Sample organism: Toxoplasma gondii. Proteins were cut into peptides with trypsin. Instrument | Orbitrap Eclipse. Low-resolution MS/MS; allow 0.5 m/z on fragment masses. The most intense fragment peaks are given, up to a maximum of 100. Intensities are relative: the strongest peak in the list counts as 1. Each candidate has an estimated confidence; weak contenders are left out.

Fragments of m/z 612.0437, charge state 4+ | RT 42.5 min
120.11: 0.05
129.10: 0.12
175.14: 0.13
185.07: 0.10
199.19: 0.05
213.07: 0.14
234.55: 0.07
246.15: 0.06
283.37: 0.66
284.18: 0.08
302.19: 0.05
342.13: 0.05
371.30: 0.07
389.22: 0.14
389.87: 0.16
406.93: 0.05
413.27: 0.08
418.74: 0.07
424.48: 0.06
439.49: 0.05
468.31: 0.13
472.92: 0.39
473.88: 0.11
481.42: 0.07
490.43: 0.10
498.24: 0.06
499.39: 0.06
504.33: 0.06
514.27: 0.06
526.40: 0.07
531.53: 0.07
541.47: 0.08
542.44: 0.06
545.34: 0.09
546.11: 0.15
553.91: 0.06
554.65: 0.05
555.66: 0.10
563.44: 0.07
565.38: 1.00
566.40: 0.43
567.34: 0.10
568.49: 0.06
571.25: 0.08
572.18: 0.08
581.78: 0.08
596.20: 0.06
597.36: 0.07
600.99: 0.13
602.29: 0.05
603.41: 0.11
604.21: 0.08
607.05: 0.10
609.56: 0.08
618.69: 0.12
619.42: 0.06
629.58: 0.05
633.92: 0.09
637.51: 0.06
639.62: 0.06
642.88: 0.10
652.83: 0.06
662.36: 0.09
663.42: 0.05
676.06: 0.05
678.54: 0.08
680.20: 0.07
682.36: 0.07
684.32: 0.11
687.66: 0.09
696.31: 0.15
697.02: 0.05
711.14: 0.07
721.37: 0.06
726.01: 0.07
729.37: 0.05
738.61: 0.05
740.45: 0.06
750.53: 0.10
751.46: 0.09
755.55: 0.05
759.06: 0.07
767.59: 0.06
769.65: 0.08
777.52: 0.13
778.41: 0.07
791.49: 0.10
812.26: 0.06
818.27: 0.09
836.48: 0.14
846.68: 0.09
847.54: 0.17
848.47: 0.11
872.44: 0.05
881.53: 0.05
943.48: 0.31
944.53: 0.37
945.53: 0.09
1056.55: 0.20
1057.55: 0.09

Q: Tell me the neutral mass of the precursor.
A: It is 2444.146 Da, since (m/z − 1.00728) × 4 gives that value.

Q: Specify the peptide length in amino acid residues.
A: 22 residues in total.

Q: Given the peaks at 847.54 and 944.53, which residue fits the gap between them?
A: It works out to 96.99, which fits proline (P) (residue mass 97.05).

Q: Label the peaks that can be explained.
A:
120.11: imm. F
175.14: y1
246.15: y2
472.92: y8^2
504.33: y4
603.41: y5
642.88: b12-H2O^2
687.66: y12^2 or b13^2
729.37: b7
750.53: y6
777.52: y21^3
847.54: y7
943.48: b9
944.53: y8
945.53: y8+i

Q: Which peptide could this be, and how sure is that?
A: DGNKKGEDVEETAQPPFVEEAR (confidence 0.99)